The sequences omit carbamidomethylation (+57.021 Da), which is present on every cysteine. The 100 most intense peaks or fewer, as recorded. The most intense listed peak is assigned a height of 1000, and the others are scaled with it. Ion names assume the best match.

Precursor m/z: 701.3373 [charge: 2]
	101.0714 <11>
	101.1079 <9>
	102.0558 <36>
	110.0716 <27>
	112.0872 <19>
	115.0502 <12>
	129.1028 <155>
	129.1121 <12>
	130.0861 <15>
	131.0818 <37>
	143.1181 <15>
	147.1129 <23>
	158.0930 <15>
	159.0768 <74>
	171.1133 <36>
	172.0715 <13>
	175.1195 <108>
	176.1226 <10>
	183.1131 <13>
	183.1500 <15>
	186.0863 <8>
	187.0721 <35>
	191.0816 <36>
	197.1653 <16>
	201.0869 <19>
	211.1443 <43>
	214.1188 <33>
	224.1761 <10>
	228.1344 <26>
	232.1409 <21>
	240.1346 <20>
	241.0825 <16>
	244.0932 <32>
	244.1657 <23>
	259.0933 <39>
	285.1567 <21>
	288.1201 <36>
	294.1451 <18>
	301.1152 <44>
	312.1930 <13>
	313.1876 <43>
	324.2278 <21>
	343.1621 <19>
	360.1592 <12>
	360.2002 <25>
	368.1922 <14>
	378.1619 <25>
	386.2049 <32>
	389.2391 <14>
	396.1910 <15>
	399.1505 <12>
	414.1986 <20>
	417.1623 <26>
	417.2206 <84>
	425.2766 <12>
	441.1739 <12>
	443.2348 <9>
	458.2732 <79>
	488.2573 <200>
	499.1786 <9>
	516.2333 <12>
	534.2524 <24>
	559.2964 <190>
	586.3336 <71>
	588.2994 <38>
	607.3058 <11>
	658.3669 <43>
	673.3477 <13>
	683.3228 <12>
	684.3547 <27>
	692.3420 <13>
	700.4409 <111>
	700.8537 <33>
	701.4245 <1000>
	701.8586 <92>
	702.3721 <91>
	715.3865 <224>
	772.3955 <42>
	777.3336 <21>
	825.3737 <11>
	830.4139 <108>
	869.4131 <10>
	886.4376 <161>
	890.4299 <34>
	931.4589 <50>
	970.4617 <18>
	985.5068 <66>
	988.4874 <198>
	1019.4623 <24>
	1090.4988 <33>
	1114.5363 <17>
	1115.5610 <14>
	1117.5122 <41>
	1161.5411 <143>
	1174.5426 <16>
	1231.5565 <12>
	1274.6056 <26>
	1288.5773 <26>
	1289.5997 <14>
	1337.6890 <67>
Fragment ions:
175.1195 → y1
232.1409 → y2
360.2002 → y4
417.2206 → y5
488.2573 → y6
559.2964 → y7
658.3669 → y8
715.3865 → y9
830.4139 → y10
931.4589 → y11
988.4874 → y12
1174.5426 → y14
1231.5565 → y15
1288.5773 → y16
171.1133 → b2
228.1344 → b3
285.1567 → b4
414.1986 → b5
158.0930 → y1-NH3
396.1910 → b5-H2O
825.3737 → b10-H2O
143.1181 → a2
386.2049 → a5
692.3420 → precursor-H2O²⁺
115.0502 → int. GG
131.0818 → int. GT-CO
159.0768 → int. GT
172.0715 → int. GGG
186.0863 → int. AGG
187.0721 → int. GE
244.0932 → int. GGE
288.1201 → int. EGT
301.1152 → int. GGGE
343.1621 → int. DGVA
102.0558 → imm. E
112.0872 → imm. R-NH3
129.1121 → imm. R
176.1226 → y1 iso1
Candidate peptides:
1) LGGGEGTDGVAAGGAGR - 99%
Formula: C55H92N20O23
Precursor error: -3.1 ppm
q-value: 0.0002
From protein: Corrinoid ABC transporter substrate-binding protein (SRIMR7_28395, A0ABY3Z7I1)
Order not shown by the fragments: G14-A15

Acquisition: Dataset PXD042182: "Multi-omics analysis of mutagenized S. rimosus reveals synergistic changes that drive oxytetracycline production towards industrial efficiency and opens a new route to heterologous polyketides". Material from Streptomyces rimosus subsp. rimosus was analysed. Experimental condition: material: cells. Digestion protease: trypsin. Measurements were performed with Q Exactive HF as the instrument. Peaks come from MaxQuant's processed lists, in which most multiply charged fragments are given as 1+.